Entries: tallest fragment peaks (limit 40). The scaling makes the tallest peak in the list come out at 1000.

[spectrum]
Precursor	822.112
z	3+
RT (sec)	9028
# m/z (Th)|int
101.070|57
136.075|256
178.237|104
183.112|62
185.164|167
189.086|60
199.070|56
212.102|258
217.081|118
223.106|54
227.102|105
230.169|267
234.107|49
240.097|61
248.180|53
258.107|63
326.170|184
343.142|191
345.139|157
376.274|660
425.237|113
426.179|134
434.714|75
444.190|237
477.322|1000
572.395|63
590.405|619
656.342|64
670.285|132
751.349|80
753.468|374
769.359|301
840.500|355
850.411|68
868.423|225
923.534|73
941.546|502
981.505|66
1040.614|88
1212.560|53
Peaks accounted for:
376.27	y1
477.32	y2
590.41	y3
753.47	y4
840.50	y5
941.55	y6
1040.61	y7
656.34	b6
981.51	b9
572.40	y3-H2O
923.53	y6-H2O
185.16	a2
189.09	int. TS
199.07	int. SE-H2O
212.10	int. PN
217.08	int. SE
227.10	int. PE
240.10	int. EQ-H2O
258.11	int. EQ
326.17	int. PEV
343.14	int. PNM
345.14	int. SEQ
425.24	int. PEVV
444.19	int. PNMT
670.29	int. PNMTPE
101.07	Imm-Q
136.08	Imm-Y
230.17	whole tag
Candidate: LVPNMTPEVVSEQVTSYLTK[TMT6plex]
Confidence: 90%
Modified residues: a TMT 6/10/11-plex tag on K20; Elemental formula: C107[13C]4H183N24[15N]O35S; Calculated monoisotopic mass: 2463.3134 Da; Bonds covered: 9 of 19; Protein: Cytosolic non-specific dipeptidase (CNDP2, A0ABI7X4T6); Location: 344-363; Organism: Felis catus; Neutral mass: 2463.314 Da; Stretches of unproven order: L1-T6, P7-V9, V10-Q13

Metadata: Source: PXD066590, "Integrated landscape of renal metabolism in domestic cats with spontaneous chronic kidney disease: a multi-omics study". Biological source: Felis catus. Sample details: material: kidney cortex. Digested with trypsin. These spectra were measured on Orbitrap Fusion Lumos.